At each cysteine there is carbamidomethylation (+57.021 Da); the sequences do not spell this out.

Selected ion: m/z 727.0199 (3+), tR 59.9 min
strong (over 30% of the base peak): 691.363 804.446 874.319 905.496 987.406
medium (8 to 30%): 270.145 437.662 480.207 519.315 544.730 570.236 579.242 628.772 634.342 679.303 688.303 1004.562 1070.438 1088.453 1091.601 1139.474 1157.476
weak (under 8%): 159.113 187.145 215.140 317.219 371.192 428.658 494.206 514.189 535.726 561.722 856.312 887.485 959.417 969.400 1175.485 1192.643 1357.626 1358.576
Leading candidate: SSSHDSGTDITSVTLGDTTAVK
Probability: 0.99
Not ruled out: none
Modifications: none
Formula: C88H147N25O39
Share of listed intensity explained: 88%
Bond coverage: 11 of 21
Organism: Homo sapiens
Observed mass: 2178.038 Da
Fragment ions: [(691.363, "y7"), (874.319, "b9"), (905.496, "y9"), (804.446, "y8"), (987.406, "b10"), (1157.476, "b12-H2O"), (437.662, "b9++"), (544.730, "b11++"), (634.342, "y6"), (1091.601, "y11"), (519.315, "y5"), (1088.453, "b11"), (579.242, "b12-H2O++"), (688.303, "b14++"), (1004.562, "y10"), (1070.438, "b11-H2O"), (628.772, "b13-H2O++"), (679.303, "b14-H2O++"), (187.145, "int. IT-CO"), (1192.643, "y12"), (159.113, "y3++"), (535.726, "b11-H2O++"), (887.485, "y9-H2O"), (1175.485, "b12"), (494.206, "b10++"), (215.140, "int. IT"), (969.400, "b10-H2O"), (856.312, "b9-H2O"), (317.219, "y3"), (428.658, "b9-H2O++"), (514.189, "b5")]

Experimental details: The material is from Homo sapiens. Sample conditions: treatment: SP1 motif DNA; method: label-free; reduction/alkylation: TCEP and MMTS. Proteins were proteolysed with trypsin. Note that fragmentation was by HCD.